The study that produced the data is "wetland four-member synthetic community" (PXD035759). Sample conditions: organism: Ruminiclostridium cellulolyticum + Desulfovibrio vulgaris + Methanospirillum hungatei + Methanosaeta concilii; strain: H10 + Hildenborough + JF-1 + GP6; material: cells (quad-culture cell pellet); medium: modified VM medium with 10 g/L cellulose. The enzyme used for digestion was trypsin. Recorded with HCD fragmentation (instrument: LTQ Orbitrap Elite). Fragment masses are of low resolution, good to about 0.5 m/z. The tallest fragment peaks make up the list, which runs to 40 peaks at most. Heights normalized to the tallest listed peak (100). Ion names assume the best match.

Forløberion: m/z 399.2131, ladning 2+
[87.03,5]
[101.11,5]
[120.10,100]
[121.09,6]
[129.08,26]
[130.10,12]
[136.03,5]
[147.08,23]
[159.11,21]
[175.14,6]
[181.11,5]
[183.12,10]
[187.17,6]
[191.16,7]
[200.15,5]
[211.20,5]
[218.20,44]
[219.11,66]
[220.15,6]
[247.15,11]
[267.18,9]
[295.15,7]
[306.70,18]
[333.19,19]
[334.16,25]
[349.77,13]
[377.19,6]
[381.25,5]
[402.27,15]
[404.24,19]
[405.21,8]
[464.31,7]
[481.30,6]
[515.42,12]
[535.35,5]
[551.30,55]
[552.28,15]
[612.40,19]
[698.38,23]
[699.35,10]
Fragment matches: 120.10 (F immonium); 129.08 (y1-H2O); 147.08 (y1); 200.15 (y2-H2O); 218.20 (y2); 219.11 (a2); 247.15 (b2); 267.18 (y5-H2O++); 333.19 (y3); 349.77 (y6++); 377.19 (b3-NH3); 404.24 (y4); 551.30 (y5); 552.28 (y5 isotope); 698.38 (y6); 699.35 (y6 isotope)
Call: VFFADAK
Chance of being right: 99%
Mods: none; Elemental formula: C39H56N8O10; Calculated mass: 796.4119 Da; Mass error: -0.4 ppm; Intensity explained: 66%; Cleavages seen: 6 of 6; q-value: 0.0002; Taxon: Ruminiclostridium cellulolyticum; Precursor neutral mass: 796.412 Da